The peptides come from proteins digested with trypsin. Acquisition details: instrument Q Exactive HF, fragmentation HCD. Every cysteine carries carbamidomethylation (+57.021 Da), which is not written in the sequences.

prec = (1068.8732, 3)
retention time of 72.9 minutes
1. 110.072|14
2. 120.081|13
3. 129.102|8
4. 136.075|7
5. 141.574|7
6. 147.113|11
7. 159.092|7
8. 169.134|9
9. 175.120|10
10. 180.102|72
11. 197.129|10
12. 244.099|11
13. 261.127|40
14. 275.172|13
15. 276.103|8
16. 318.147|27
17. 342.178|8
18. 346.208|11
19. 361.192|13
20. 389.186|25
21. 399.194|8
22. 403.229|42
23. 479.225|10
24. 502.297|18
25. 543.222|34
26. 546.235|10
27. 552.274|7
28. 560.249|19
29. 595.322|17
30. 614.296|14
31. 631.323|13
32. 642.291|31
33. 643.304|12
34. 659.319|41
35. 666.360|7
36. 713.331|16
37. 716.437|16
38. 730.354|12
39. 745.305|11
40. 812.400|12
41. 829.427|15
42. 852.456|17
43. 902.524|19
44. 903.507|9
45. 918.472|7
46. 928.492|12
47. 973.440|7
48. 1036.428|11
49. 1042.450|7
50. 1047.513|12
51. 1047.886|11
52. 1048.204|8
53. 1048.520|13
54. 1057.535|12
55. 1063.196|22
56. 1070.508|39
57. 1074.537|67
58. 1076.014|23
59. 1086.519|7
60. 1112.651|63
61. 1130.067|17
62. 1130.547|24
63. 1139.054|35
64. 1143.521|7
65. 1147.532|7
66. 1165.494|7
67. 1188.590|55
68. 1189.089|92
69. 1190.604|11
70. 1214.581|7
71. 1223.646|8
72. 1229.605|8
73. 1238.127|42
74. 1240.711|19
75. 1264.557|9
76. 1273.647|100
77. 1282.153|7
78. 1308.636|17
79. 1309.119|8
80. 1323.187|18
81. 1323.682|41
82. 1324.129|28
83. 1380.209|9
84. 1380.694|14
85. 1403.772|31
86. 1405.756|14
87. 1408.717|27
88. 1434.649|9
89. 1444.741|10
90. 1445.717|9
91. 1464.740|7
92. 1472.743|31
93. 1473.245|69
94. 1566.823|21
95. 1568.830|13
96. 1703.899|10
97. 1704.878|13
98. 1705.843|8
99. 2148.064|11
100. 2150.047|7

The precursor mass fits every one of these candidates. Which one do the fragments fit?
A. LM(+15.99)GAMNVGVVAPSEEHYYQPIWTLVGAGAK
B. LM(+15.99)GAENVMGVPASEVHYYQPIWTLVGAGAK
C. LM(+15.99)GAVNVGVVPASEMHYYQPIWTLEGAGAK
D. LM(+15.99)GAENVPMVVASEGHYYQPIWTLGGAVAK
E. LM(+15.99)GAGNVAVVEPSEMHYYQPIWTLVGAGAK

The answer is E.

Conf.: 0.90
Peak labels: 147.113 = y1+, 275.172 = y3+, 346.208 = y4+, 403.229 = y5+, 502.297 = y6+, 716.437 = y8+, 902.524 = y9+, 1112.651 = y11+, 1240.711 = y12+, 1403.772 = y13+, 1566.823 = y14+, 1703.899 = y15+, 852.456 = y15++, 2148.064 = y19+, 1074.537 = y19++, 1139.054 = y20++, 1188.590 = y21++, 1238.127 = y22++, 1273.647 = y23++, 1323.187 = y24++, 1380.209 = y25++, 1408.717 = y26++, 1472.743 = y28++, 261.127 = b2+, 318.147 = b3+, 389.186 = b4+, 560.249 = b6+, 659.319 = b7+, 730.354 = b8+, 829.427 = b9+, 928.492 = b10+, 1057.535 = b11+, 129.102 = y1-H2O+, 1130.067 = y20-H2O++, 1130.547 = y20-NH3++, 1229.605 = y22-NH3++, 197.129 = b2-CH4SO+, 543.222 = b6-NH3+, 595.322 = b7-CH4SO+, 642.291 = b7-NH3+, 666.360 = b8-CH4SO+, 713.331 = b8-NH3+, 812.400 = b9-NH3+, 1086.519 = b20-H2O++, 1143.521 = b21-NH3++, 361.192 = a4+, 631.323 = a7+, 1063.196 = p-NH3+++, 276.103 = internal M(+15.99)GA, 342.178 = internal AGNV, 110.072 = immonium H, 136.075 = immonium Y, 159.092 = immonium W, 1189.089 = y21++ M+1, 1323.682 = y24++ M+1, 1473.245 = y28++ M+1